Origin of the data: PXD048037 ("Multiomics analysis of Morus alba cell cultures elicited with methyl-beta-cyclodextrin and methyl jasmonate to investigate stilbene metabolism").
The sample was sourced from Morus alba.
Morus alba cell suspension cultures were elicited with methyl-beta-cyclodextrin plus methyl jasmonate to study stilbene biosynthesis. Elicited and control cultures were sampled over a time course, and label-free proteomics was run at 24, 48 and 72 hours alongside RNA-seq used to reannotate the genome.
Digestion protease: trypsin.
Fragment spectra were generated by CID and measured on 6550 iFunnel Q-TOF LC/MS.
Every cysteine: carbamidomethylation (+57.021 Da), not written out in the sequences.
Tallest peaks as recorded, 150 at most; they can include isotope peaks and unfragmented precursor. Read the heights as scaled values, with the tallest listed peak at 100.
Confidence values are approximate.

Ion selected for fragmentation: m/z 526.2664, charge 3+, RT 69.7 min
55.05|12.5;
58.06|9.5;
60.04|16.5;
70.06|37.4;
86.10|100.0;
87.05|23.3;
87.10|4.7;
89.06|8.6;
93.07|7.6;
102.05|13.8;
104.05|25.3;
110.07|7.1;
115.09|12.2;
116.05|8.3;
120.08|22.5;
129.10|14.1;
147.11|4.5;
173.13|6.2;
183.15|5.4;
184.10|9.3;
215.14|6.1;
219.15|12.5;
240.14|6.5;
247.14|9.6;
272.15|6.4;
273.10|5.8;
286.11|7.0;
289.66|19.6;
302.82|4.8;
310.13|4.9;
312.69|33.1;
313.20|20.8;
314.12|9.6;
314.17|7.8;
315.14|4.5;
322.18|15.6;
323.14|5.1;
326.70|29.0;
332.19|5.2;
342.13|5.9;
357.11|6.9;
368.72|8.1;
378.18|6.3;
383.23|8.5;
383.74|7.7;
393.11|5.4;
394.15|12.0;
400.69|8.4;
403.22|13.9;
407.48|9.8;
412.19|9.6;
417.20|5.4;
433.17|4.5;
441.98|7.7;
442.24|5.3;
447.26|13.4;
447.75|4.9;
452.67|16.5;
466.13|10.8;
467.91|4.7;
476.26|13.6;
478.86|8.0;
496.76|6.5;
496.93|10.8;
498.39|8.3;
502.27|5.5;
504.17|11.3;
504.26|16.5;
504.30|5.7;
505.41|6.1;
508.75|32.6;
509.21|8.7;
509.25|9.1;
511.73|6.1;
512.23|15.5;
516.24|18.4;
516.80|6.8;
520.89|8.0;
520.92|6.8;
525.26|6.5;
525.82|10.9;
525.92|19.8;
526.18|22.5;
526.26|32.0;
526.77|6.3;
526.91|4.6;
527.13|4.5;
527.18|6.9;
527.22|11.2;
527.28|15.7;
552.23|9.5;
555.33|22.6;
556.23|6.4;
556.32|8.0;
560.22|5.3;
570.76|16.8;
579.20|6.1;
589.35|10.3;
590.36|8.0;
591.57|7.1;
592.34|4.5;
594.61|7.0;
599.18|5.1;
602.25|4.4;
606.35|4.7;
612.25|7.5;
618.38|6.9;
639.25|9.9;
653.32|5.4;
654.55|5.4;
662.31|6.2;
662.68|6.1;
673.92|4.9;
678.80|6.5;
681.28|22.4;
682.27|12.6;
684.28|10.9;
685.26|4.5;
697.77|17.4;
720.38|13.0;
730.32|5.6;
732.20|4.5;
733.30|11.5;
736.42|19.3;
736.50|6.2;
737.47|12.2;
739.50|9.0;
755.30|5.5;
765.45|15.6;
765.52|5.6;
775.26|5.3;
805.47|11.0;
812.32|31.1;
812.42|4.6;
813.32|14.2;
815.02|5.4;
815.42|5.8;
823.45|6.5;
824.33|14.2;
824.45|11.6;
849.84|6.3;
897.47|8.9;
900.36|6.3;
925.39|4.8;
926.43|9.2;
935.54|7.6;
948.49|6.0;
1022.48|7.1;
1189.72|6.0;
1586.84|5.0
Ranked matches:
1) LRDGLPLMEDDFR | 0.99
Mods: none
Mass error: +3.7 ppm
Share of listed intensity explained: 29%
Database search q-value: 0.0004
From protein: UDP-glucuronate decarboxylase (L484_026338, W9R8F1)
Protein positions: 325-337
Measured neutral mass: 1575.777 Da
Residues the ladder does not order: L1-G4, F12-R13
Marked peaks: 70.06 [imm(P)], 86.10 [imm(L/I)], 102.05 [imm(E)], 104.05 [imm(M)], 120.08 [imm(F)], 184.10 [b(3)-H2O²⁺], 322.18 [y(2)], 326.70 [b(6)²⁺], 383.23 [b(7)²⁺], 442.24 [b(4)], 504.26 [b(9)-H2O²⁺], 511.73 [y(8)²⁺], 526.26 [precursor³⁺], 552.23 [y(4)], 555.33 [b(5)], 556.32 [b(5) M+1], 681.28 [y(5)], 737.47 [a(7)], 765.45 [b(7)], 812.32 [y(6)], 813.32 [y(6) M+1], 925.39 [y(7)], 1022.48 [y(8)]